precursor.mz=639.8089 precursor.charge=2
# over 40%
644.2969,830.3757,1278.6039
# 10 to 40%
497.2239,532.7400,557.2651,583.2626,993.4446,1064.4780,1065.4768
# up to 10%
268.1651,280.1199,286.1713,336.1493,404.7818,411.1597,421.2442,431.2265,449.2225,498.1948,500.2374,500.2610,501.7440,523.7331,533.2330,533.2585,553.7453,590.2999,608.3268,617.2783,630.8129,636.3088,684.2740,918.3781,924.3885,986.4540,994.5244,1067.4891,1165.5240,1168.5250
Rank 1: LTAYWSGSHEK
Probability: 99%
Alternative assignments: none in contention
Molecular formula: C58H83N15O18
Backbone bonds with an ion: 7 of 10
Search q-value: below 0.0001
Protein: Cytochrome c1 (CCNA_00507, A0A0H3C704)
Location: 190-200
Neutral mass: 1277.603 Da
Termini: one end was not made by the enzyme
Labelled peaks: 268.1651 = b3-H2O, 286.1713 = b3, 411.1597 = internal-GSHE, 431.2265 = b4-H2O, 497.2239 = y8(2+), 500.2374 = y4, 523.7331 = y9-H2O(2+), 532.7400 = y9(2+), 557.2651 = y5, 583.2626 = y10(2+), 644.2969 = y6, 830.3757 = y7, 993.4446 = y8, 1064.4780 = y9, 1065.4768 = y9 M+1, 1165.5240 = y10, 1278.6039 = precursor

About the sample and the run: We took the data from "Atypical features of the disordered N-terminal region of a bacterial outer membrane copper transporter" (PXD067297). Derived from Caulobacter vibrioides NA1000. Sample conditions: strain: NA1000; medium: PYE. Digestion was done with trypsin. Acquisition was done on timsTOF Pro.